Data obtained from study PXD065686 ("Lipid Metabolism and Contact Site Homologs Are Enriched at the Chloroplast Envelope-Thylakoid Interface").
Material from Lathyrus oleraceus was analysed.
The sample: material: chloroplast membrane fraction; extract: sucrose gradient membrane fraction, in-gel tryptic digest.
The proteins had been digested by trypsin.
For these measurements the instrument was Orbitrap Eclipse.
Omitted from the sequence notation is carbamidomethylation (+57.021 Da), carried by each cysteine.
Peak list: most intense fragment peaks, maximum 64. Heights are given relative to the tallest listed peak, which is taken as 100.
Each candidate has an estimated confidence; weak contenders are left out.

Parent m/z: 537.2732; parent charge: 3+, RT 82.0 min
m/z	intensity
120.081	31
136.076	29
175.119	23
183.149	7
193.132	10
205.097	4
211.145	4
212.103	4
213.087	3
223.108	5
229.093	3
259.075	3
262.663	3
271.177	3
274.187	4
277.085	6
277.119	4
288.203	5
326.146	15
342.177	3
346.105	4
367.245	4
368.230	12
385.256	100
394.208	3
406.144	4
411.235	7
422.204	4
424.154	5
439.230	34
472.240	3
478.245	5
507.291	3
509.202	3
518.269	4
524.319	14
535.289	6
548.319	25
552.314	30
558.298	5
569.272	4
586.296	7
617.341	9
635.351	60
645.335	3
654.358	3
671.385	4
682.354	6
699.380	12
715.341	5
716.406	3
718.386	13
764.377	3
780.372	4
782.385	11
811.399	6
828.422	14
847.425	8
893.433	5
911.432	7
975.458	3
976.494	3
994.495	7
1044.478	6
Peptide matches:
#1 LPNNIFEM(+15.99)SYPLR 99%
Modified residues: oxidation on M8; Formula: C73H112N18O21S; Cleavages seen: 10 of 12; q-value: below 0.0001; Protein match: Protein RETICULATA-RELATED 1, chloroplastic (KIW84_056920, A0A9D5ALS9); Measured neutral mass: 1608.798 Da; Residues the ladder does not order: L1-P2
Identified fragments:
175.119,y1
288.203,y2
385.256,y3
193.132,y3 2+
548.319,y4
635.351,y5
782.385,y6
911.432,y7
586.296,y9 2+
211.145,b2
439.230,b4
552.314,b5
699.380,b6
828.422,b7
975.458,b8
271.177,y2-NH3
367.245,y3-H2O
368.230,y3-NH3
617.341,y5-H2O
718.386,y6-CH4SO
764.377,y6-H2O
847.425,y7-CH4SO
994.495,y8-CH4SO
422.204,b4-NH3
535.289,b5-NH3
682.354,b6-NH3
811.399,b7-NH3
1044.478,b9-H2O
183.149,a2
411.235,a4
524.319,a5
671.385,a6
212.103,int. PN
229.093,int. NN
259.075,int. EM(+15.99)-H2O
277.085,int. EM(+15.99)
277.119,int. FE
326.146,int. PNN
342.177,int. NNI
406.144,int. FEM(+15.99)-H2O
424.154,int. FEM(+15.99)
715.341,int. PNNIFE
120.081,imm F
136.076,imm Y